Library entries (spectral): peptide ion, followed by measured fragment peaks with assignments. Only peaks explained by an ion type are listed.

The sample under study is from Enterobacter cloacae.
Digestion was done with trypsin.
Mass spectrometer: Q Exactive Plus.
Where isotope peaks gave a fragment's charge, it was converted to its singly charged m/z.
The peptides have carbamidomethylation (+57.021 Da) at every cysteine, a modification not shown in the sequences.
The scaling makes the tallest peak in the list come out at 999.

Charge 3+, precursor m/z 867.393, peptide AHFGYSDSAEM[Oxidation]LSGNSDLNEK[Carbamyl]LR
209.10  806 b2
277.09  278 internal-EM[Oxidation]
288.20  232 y2
356.17  290 b3
459.31  239 y3
576.26  253 b5
588.35  209 y4
606.74  231 b11^2
702.39  497 y5
778.32  303 b7
815.47  333 y6
865.35  299 b8
918.38  269 b9-18
930.51  280 y7
936.38  732 b9
1000.50  290 y8-17
1017.53  609 y8
1065.43  771 b10
1171.57  564 y10-17
1188.60  935 y10
1212.46  927 b11
1258.61  593 y11-17
1275.64  999 y11
1325.55  248 b12
Confidence in the match: probable

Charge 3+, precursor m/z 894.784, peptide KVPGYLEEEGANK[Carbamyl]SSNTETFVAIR
228.17  153 b2
318.14  140 internal-PGY
359.24  309 y3
365.22  145 b4-17
431.23  120 internal-PGYL
458.31  146 y4
560.28  171 internal-PGYLE
605.38  187 y5
706.43  407 y6
835.47  435 y7
936.52  437 y8
1033.53  106 y9-17
1045.52  114 b9
1050.56  388 y9
1102.55  133 b10
1120.57  175 y10-17
1137.59  755 y10
1173.58  181 b11
1224.62  999 y11
1287.62  186 b12
2395.15  147 b22
Confidence in the match: probable